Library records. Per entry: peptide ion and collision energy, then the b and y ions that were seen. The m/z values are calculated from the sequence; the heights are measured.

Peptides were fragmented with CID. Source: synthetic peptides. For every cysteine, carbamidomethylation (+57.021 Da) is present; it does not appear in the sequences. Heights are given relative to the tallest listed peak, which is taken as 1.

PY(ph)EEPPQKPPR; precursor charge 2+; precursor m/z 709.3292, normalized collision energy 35
(272.172 : 0.020) y2
(313.193 : 0.040) y5²⁺
(341.090 : 0.090) b2
(369.224 : 0.250) y3
(410.245 : 0.030) y7²⁺
(470.132 : 0.110) b3
(497.319 : 0.110) y4
(539.288 : 0.010) y9²⁺
(599.175 : 0.660) b4
(622.273 : 0.040) b10²⁺
(625.378 : 0.060) y5
(660.803 : 0.510) y10²⁺
(696.228 : 0.090) b5
(722.431 : 0.110) y6
(819.484 : 1.000) y7
(921.339 : 0.100) b7
(948.526 : 0.080) y8
(1049.434 : 0.240) b8
(1077.569 : 0.080) y9
(1243.539 : 0.010) b10

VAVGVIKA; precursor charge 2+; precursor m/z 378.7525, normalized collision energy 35
(171.113 : 0.340) b2
(218.150 : 0.020) y2
(270.181 : 0.060) b3
(293.700 : 0.100) y6²⁺
(327.203 : 0.160) b4
(331.234 : 0.050) y3
(334.229 : 0.210) b7²⁺
(426.271 : 0.050) b5
(430.302 : 0.260) y4
(487.324 : 0.210) y5
(539.355 : 0.090) b6
(586.392 : 1.000) y6
(657.429 : 0.040) y7
(667.450 : 0.030) b7

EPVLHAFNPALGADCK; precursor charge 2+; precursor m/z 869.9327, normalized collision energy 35
(307.143 : 0.460) y2
(326.171 : 0.020) b3
(422.170 : 0.170) y3
(439.255 : 0.040) b4
(454.735 : 0.020) b8²⁺
(473.227 : 0.020) y9²⁺
(493.208 : 0.070) y4
(503.261 : 0.020) b9²⁺
(538.780 : 0.020) b10²⁺
(546.761 : 0.030) y10²⁺
(550.229 : 0.490) y5
(576.314 : 0.140) b5
(582.279 : 0.030) y11²⁺
(595.322 : 0.040) b11²⁺
(623.833 : 0.030) b12²⁺
(647.351 : 0.310) b6
(650.809 : 0.550) y12²⁺
(659.351 : 0.090) b13²⁺
(663.313 : 0.240) y6
(707.351 : 0.380) y13²⁺
(716.865 : 0.170) b14²⁺
(734.350 : 0.070) y7
(756.885 : 0.210) y14²⁺
(794.420 : 0.170) b7
(796.880 : 0.070) b15²⁺
(805.411 : 0.770) y15²⁺
(831.403 : 0.770) y8
(908.462 : 0.230) b8
(945.446 : 0.440) y9
(1005.515 : 0.070) b9
(1076.552 : 0.250) b10
(1092.514 : 0.780) y10
(1163.551 : 1.000) y11
(1189.636 : 0.280) b11
(1246.658 : 0.070) b12
(1300.610 : 0.580) y12
(1317.695 : 0.140) b13
(1413.694 : 0.090) y13
(1432.722 : 0.320) b14
(1512.763 : 0.020) y14
(1592.753 : 0.100) b15

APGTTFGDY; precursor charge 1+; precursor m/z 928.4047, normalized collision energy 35
(297.108 : 0.010) y2
(327.166 : 0.020) b4
(354.130 : 0.020) y3
(428.214 : 0.100) b5
(501.198 : 0.050) y4
(575.282 : 0.160) b6
(602.246 : 0.110) y5
(632.304 : 0.060) b7
(703.293 : 0.060) y6
(747.331 : 1.000) b8
(760.315 : 0.080) y7
(857.368 : 0.350) y8

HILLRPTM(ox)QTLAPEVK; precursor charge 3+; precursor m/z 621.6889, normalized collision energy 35
(246.181 : 0.050) y2
(251.150 : 0.100) b2
(364.234 : 0.010) b3
(472.277 : 0.040) y4
(477.318 : 0.090) b4
(543.314 : 0.020) y5
(553.811 : 0.020) b9²⁺
(567.297 : 0.010) y10²⁺
(604.334 : 0.110) b10²⁺
(615.824 : 0.040) y11²⁺
(633.419 : 0.010) b5
(656.398 : 0.010) y6
(660.876 : 0.060) b11²⁺
(693.874 : 0.020) y12²⁺
(696.395 : 0.200) b12²⁺
(750.416 : 0.100) y13²⁺
(757.445 : 0.020) y7
(806.958 : 1.000) y14²⁺
(809.443 : 0.210) b14²⁺
(831.520 : 0.050) b7
(858.977 : 0.040) b15²⁺
(863.500 : 0.240) y15²⁺
(1391.783 : 0.020) b12

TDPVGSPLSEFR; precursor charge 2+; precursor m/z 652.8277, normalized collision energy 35
(322.187 : 0.020) y2
(413.203 : 0.040) b4
(470.225 : 0.030) b5
(538.262 : 0.010) y4
(544.790 : 1.000) y10²⁺
(557.257 : 0.080) b6
(602.304 : 0.010) y11²⁺
(748.399 : 0.110) y6
(767.393 : 0.010) b8
(835.431 : 0.050) y7
(892.452 : 0.140) y8
(983.468 : 0.010) b10
(991.521 : 0.010) y9
(1088.573 : 0.040) y10

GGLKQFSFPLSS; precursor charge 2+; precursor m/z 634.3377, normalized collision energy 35
(193.082 : 0.020) y2
(356.229 : 0.020) b4
(403.219 : 0.630) y4
(481.758 : 0.060) b9²⁺
(484.288 : 0.030) b5
(520.774 : 0.030) y9²⁺
(538.300 : 0.180) b10²⁺
(550.287 : 0.140) y5
(577.316 : 0.070) y10²⁺
(581.816 : 0.550) b11²⁺
(605.827 : 0.210) y11²⁺
(718.388 : 0.130) b7
(784.388 : 0.030) y7
(865.457 : 1.000) b8
(912.446 : 0.040) y8
(962.509 : 0.010) b9
(1040.541 : 0.020) y9
(1075.594 : 0.150) b10

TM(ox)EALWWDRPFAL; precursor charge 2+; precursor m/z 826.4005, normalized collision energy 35
(249.090 : 0.020) b2
(359.698 : 0.010) y6²⁺
(378.133 : 0.040) b3
(447.260 : 0.180) y4
(449.170 : 0.100) b4
(452.737 : 0.010) y7²⁺
(545.777 : 0.030) y8²⁺
(562.254 : 0.130) b5
(603.361 : 0.230) y5
(651.800 : 0.030) b10²⁺
(702.359 : 0.050) y11²⁺
(718.388 : 0.340) y6
(725.335 : 0.210) b11²⁺
(748.333 : 0.270) b6
(760.853 : 1.000) b12²⁺
(775.877 : 0.010) y12²⁺
(904.468 : 0.710) y7
(934.413 : 0.140) b7
(1049.440 : 0.110) b8
(1090.547 : 0.640) y8
(1203.631 : 0.180) y9
(1205.541 : 0.470) b9
(1274.668 : 0.060) y10
(1403.711 : 0.100) y11
(1449.662 : 0.010) b11

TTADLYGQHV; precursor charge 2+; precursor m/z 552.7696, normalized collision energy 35
(203.103 : 0.200) b2
(255.145 : 0.080) y2
(274.140 : 0.040) b3
(383.204 : 0.160) y3
(389.167 : 0.120) b4
(440.225 : 0.800) y4
(451.722 : 0.120) y8²⁺
(494.230 : 0.920) b9²⁺
(502.251 : 0.400) b5
(603.289 : 0.960) y5
(665.314 : 0.320) b6
(716.373 : 0.280) y6
(722.336 : 0.040) b7
(831.400 : 0.400) y7
(850.394 : 0.080) b8
(902.437 : 1.000) y8

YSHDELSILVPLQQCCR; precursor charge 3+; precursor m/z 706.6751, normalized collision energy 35
(335.150 : 0.020) y2
(473.219 : 0.050) b8²⁺
(481.221 : 0.880) y7²⁺
(495.180 : 0.060) y3
(529.761 : 0.250) b9²⁺
(530.755 : 0.150) y8²⁺
(579.295 : 0.370) b10²⁺
(587.297 : 0.030) y9²⁺
(623.239 : 0.080) y4
(627.822 : 0.030) b11²⁺
(632.231 : 0.020) b5
(684.364 : 0.050) b12²⁺
(745.315 : 0.030) b6
(748.393 : 0.030) b13²⁺
(751.297 : 0.090) y5
(812.422 : 0.070) b14²⁺
(832.347 : 0.010) b7
(864.381 : 0.030) y6
(865.932 : 0.020) y14²⁺
(892.438 : 0.030) b15²⁺
(945.431 : 0.090) b8
(961.434 : 1.000) y7
(972.453 : 0.030) b16²⁺
(1058.515 : 0.160) b9
(1060.503 : 0.070) y8
(1157.584 : 0.310) b10